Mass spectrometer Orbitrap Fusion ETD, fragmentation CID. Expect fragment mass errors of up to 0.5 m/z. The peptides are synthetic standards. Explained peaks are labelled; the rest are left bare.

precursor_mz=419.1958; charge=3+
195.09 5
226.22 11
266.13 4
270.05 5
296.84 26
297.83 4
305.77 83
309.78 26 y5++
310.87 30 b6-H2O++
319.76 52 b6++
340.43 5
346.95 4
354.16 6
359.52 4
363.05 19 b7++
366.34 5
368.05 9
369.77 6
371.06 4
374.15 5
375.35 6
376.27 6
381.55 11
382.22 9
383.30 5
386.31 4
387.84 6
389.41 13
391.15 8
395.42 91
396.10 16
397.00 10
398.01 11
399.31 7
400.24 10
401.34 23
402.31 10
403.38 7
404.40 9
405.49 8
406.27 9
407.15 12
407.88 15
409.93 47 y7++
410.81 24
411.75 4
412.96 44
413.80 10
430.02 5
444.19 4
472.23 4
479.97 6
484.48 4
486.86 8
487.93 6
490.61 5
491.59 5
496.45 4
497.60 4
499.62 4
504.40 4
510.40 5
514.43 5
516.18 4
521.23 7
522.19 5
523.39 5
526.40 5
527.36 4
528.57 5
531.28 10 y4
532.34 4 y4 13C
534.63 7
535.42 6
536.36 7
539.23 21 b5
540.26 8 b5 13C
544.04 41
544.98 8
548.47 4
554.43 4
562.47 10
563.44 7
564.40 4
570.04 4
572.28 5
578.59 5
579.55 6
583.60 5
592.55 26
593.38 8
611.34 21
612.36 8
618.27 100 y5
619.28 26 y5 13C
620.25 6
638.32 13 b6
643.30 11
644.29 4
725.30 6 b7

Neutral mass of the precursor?
1254.566 Da, i.e. (m/z − 1.00728) × 3.

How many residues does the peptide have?
11 residues long.

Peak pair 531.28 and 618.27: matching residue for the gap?
The step is 86.99; serine (S) has residue mass 87.03 and matches it.

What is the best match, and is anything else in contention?
VSHNTVSLM[Oxidation]DH
Match confidence: 99%

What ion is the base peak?
m/z 618.27 is y5: the last 5 residues (SLMDH), charge 1+.

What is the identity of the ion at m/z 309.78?
Assignment for m/z 309.78: y5++, i.e. the last 5 residues (SLMDH), charge 2+.